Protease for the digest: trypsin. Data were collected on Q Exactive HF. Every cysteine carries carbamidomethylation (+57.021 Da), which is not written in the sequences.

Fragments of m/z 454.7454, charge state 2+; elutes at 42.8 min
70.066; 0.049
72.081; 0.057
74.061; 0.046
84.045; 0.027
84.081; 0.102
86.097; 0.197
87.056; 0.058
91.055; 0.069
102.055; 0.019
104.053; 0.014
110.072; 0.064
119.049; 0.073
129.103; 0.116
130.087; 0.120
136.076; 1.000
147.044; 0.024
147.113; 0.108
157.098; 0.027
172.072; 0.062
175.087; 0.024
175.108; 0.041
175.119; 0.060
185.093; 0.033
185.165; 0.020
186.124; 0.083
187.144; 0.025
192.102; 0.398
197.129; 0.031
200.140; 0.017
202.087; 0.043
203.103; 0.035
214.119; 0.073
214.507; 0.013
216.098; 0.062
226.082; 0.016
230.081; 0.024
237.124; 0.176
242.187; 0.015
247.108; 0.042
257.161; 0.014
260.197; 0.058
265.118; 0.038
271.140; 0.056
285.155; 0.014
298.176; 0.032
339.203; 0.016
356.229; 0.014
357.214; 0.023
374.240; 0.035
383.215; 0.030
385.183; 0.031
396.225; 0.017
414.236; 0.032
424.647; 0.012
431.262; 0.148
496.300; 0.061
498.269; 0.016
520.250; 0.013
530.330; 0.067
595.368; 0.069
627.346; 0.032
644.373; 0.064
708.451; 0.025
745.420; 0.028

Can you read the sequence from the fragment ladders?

Precursor at m/z 454.7454 and 2+, hence neutral mass 907.476 Da.

Starting from water plus a proton (19.018), the y series reads from the C-terminus:
y1 147.113: +128.095 = K
y2 260.197: +113.084 = L/I
y3 374.240: +114.043 = N
y4 431.262: +57.022 = G
y5 530.330: +99.068 = V
y6 644.373: +114.043 = N
y7 745.420: +101.047 = T
From the last y ion to the whole peptide (MH+): 163.06 = Y

The peptide matched here is YTNVGNLK; its mass is calculated as 907.476 Da. The mass differences alone cannot distinguish L from I.

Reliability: 0.99
Ions assigned:
m/z 136.076: imm Y
m/z 86.097: imm L/I
m/z 237.124: a2
m/z 431.262: y4
m/z 130.087: y1-NH3
m/z 129.103: y1-H2O
m/z 147.113: y1
m/z 84.081: imm K-NH3
m/z 186.124: NV-CO internal
m/z 214.119: NV internal
m/z 530.330: y5
m/z 644.373: y6
m/z 172.072: GN internal
m/z 216.098: TN internal
m/z 260.197: y2
m/z 87.056: imm N
m/z 72.081: imm V
m/z 271.140: NVG internal
m/z 74.061: imm T
m/z 247.108: b2-H2O
m/z 265.118: b2
m/z 374.240: y3
m/z 414.236: y4-NH3
m/z 627.346: y6-NH3
m/z 385.183: NVGN internal
m/z 745.420: y7
m/z 157.098: VG internal
m/z 357.214: y3-NH3
m/z 242.187: y2-H2O
m/z 356.229: y3-H2O
m/z 285.155: GNL internal